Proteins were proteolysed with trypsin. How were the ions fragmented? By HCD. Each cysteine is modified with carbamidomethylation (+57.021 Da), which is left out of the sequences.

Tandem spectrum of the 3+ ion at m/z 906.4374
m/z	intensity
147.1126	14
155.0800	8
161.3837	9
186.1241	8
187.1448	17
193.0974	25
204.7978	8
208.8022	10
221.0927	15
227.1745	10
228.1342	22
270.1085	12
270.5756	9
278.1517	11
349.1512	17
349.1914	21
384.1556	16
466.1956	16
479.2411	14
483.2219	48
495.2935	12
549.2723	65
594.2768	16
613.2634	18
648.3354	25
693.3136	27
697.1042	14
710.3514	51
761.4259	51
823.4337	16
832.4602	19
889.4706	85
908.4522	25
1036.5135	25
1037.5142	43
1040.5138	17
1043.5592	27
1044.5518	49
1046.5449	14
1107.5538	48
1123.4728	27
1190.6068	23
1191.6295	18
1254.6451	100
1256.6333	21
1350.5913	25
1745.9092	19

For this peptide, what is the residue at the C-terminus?
Lysine (K).

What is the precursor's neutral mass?
With 1.00728 as the proton mass, (m/z − 1.00728) × 3 = 2716.290 Da.

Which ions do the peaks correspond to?
y1+ at 147.1126; y2+ at 278.1517; y3+ at 349.1914; y5+ at 549.2723; y6+ at 648.3354; y7+ at 761.4259; y8+ at 832.4602; y9+ at 889.4706; y10+ at 1036.5135; y11+ at 1107.5538; y12+ at 1254.6451; b2+ at 221.0927; b4+ at 349.1512; b11+ at 1123.4728; b13+ at 1350.5913; y11-CH4SO+ at 1043.5592; a2+ at 193.0974; int(PG) at 155.0800; int(IN) at 228.1342; int(PGD) at 270.1085; int(PGDNV) at 483.2219

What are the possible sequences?
1. GYAGYEPGDNVINIFAM[Oxidation]GALVAEAMK: secure, 99%

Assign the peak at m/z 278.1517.
m/z 278.1517 corresponds to y2+, i.e. the last 2 residues (MK), charge 1+.